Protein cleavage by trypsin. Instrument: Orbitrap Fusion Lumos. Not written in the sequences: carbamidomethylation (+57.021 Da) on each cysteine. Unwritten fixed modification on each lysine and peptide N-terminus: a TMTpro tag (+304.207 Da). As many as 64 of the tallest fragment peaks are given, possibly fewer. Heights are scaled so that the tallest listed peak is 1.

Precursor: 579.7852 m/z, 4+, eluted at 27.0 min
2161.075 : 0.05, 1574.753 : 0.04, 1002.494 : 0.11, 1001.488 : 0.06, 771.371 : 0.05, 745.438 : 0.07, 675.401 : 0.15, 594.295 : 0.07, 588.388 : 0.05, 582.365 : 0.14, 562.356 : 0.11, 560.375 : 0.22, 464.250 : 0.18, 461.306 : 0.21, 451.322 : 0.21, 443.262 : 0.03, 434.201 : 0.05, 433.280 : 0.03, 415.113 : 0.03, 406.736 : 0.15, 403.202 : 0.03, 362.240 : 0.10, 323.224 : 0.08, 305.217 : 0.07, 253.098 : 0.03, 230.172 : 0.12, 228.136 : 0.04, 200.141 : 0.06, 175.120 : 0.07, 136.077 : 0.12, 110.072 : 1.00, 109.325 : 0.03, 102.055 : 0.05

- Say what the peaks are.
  {"y1+": 451.322, "y2+": 582.365, "y3+": 745.438, "b1+": 362.240, "b2+": 461.306, "b3+": 560.375, "b5++": 406.736, "b6++": 464.250, "b8++": 594.295, "immonium E": 102.055, "immonium H": 110.072, "immonium Y": 136.077, "tag ion": 305.217}

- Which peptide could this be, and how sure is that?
  GVVHDDMECSHYMK (0.99)

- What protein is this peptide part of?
  Methionine aminopeptidase 2 (Metap2, O08663), residues 372 to 385.